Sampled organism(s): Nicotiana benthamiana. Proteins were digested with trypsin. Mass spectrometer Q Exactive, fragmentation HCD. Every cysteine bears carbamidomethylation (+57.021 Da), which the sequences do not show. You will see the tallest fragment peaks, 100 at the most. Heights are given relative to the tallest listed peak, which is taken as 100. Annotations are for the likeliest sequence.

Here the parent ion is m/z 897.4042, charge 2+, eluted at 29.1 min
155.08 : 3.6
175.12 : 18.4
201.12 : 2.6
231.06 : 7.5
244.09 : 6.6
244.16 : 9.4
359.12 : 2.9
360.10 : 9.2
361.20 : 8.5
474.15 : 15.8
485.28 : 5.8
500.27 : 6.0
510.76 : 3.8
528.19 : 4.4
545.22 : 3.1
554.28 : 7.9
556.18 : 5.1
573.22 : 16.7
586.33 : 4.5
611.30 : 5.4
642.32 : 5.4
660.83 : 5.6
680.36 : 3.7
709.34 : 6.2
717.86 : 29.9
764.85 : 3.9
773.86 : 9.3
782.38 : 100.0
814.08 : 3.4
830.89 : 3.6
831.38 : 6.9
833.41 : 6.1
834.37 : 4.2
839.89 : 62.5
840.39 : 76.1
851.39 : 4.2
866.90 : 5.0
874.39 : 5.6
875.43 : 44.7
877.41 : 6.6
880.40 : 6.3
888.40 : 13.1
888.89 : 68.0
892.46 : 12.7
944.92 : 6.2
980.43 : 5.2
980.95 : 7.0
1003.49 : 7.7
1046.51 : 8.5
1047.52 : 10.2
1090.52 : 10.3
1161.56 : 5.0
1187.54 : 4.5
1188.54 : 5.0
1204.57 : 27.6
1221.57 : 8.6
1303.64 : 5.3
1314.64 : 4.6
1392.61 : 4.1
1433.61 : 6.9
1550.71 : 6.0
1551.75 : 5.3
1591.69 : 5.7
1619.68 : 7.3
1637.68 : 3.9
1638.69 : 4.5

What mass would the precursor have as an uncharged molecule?
The neutral mass is 1792.794 Da, from (m/z − 1.00728) × 2.

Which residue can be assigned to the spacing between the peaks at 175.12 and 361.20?
The observed gap, 186.08, agrees with the residue mass of tryptophan (W), 186.08.

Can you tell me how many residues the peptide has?
Peptide length = 14 residues.

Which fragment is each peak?
175.12 → y(1) +R
361.20 → y(2) +W
892.46 → y(6)
510.76 → y(7)^2 +Q
554.28 → y(8)^2 +S
611.30 → y(9)^2 +N
660.83 → y(10)^2 +V
717.86 → y(11)^2 +N
782.38 → y(12)^2 +E
839.89 → y(13)^2 +D
231.06 → b(2) +DD
360.10 → b(3) +E
474.15 → b(4) +N
573.22 → b(5) +V
1433.61 → b(12)
1619.68 → b(13) +W
500.27 → y(3)-NH3
875.43 → y(6)-NH3
1003.49 → y(7)-NH3
1090.52 → y(8)-NH3
1204.57 → y(9)-NH3
1303.64 → y(10)-NH3
709.34 → y(11)-NH3^2
773.86 → y(12)-NH3^2
830.89 → y(13)-H2O^2
831.38 → y(13)-NH3^2
556.18 → b(5)-NH3
545.22 → a(5)
1591.69 → a(13)
888.40 → prec-H2O^2
888.89 → prec-NH3^2
244.09 → int EN
359.12 → int DEN
840.39 → y(13)^2 M+1

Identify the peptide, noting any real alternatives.
1. DDENVNSQPFMRWR 0.99

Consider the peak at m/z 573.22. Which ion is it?
m/z 573.22 is identified as b(5), representing the first 5 residues (DDENV), charge 1+.

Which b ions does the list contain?
b2, b3, b4, b5, b12 and b13.

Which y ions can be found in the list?
y1, y2, y6, y7, y8, y9, y10, y11, y12 and y13.

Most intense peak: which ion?
The ion y(12)^2 gives the peak at m/z 782.38; it corresponds to the last 12 residues (ENVNSQPFMRWR), charge 2+.